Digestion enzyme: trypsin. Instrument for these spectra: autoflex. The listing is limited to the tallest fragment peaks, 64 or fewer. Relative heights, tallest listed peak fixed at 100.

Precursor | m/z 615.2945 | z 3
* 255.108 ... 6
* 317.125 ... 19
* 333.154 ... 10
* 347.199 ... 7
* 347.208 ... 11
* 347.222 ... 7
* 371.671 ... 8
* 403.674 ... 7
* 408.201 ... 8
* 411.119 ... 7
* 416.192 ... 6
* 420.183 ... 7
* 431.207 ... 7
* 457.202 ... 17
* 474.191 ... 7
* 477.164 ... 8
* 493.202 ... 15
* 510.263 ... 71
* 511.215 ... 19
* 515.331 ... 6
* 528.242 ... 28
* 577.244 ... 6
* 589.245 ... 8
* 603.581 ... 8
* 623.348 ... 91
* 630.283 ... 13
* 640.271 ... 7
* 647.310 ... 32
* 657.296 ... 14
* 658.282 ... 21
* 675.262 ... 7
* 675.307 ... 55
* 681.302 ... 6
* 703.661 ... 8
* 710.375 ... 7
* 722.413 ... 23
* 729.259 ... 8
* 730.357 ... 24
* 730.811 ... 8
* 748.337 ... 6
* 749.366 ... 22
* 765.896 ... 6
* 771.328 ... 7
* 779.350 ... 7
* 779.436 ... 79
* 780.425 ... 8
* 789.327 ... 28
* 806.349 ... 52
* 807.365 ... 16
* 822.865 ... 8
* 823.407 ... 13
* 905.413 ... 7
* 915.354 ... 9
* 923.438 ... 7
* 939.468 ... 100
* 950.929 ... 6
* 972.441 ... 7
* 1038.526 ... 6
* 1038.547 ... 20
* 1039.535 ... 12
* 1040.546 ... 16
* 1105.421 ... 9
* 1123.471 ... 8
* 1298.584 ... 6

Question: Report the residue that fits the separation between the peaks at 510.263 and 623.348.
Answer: Gap of 113.085 observed, consistent with residue mass 113.084 for leucine or isoleucine (L/I).

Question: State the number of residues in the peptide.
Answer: 17 amino acid residues.

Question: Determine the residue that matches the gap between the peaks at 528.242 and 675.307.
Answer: Subtraction gives 147.065, which matches the residue mass of phenylalanine (F) (147.068).

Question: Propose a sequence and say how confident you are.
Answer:
1. PSASNAFMVC(+57.02)GVLYATR, probability 99%

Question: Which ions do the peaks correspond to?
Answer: 510.263 (y4) | 623.348 (y5) | 722.413 (y6) | 779.436 (y7) | 939.468 (y8) | 1038.547 (y9) | 457.202 (b5) | 528.242 (b6) | 675.307 (b7) | 806.349 (b8) | 905.413 (b9) | 511.215 (b6-17) | 657.296 (b7-18) | 658.282 (b7-17) | 789.327 (b8-17) | 647.310 (a7) | 317.125 (VC(+57.02)G internal) | 333.154 (NAF internal) | 416.192 (VC(+57.02)GV internal) | 420.183 (SNAF internal)

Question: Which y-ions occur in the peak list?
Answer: y4, y5, y6, y7, y8 and y9.